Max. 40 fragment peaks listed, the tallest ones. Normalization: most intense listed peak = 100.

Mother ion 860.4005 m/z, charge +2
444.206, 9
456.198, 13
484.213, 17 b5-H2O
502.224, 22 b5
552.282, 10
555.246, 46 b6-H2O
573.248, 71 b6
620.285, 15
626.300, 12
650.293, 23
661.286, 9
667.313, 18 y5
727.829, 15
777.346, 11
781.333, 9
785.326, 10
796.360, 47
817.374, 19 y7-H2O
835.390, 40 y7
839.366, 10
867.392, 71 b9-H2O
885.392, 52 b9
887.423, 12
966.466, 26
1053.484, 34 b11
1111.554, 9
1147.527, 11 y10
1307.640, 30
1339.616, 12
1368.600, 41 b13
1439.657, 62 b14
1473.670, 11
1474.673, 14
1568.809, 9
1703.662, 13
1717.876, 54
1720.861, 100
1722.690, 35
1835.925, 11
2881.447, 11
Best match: VTDADAPNTPAWEAVY
Probability: 90%
Modifications: none
Precursor error: +4.5 ppm
Bond coverage: 6 of 15
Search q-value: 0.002
From protein: Cadherin-1 (CDH1, P12830)
Position in protein: 398-413
Observed mass: 1718.786 Da

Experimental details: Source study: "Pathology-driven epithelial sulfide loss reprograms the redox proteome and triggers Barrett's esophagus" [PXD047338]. The material is from Homo sapiens. Recorded for this sample: material: esophageal biopsy. Digestion of the proteins employed trypsin. The spectra were recorded on timsTOF Pro 2.